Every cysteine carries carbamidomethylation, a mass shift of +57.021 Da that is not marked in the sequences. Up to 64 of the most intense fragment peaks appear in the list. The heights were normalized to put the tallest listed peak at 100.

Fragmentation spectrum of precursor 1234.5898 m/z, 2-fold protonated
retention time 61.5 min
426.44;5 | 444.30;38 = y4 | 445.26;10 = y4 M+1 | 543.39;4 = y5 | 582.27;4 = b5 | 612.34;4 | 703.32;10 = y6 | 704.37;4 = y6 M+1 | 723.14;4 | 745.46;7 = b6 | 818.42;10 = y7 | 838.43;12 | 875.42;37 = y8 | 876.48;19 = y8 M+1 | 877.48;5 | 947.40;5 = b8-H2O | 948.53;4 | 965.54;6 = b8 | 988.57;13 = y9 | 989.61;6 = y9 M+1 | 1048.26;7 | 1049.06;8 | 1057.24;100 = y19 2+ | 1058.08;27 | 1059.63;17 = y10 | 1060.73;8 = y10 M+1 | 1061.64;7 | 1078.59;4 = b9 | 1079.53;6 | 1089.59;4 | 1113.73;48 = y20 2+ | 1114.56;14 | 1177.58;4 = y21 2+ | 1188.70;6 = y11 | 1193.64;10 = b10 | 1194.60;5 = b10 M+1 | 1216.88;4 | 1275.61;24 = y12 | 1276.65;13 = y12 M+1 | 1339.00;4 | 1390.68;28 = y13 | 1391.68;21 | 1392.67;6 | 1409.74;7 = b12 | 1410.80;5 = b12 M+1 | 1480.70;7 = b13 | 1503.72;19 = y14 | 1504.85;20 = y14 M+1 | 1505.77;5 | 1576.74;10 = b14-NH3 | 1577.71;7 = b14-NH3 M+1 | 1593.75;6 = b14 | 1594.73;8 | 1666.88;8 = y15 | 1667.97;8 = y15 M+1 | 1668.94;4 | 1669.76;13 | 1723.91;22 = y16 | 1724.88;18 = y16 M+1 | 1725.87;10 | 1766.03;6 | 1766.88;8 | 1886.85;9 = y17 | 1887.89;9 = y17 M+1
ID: NQLPEYGYLDSEALGDCVPSLK, probability 0.99
Mass error: +3.0 ppm; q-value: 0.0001; Measured neutral mass: 2467.165 Da; Stretches of unproven order: P4-E5, P19-K22

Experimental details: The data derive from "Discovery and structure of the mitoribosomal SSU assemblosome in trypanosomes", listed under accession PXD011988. Sample from Trypanosoma brucei brucei TREU927. Experimental condition: strain: TREU927; material: affinity-purified mitoribosomal small subunit assembly intermediate. Digestion: trypsin. These spectra were measured on LTQ Orbitrap Elite. Fragment tolerance: 0.5 m/z.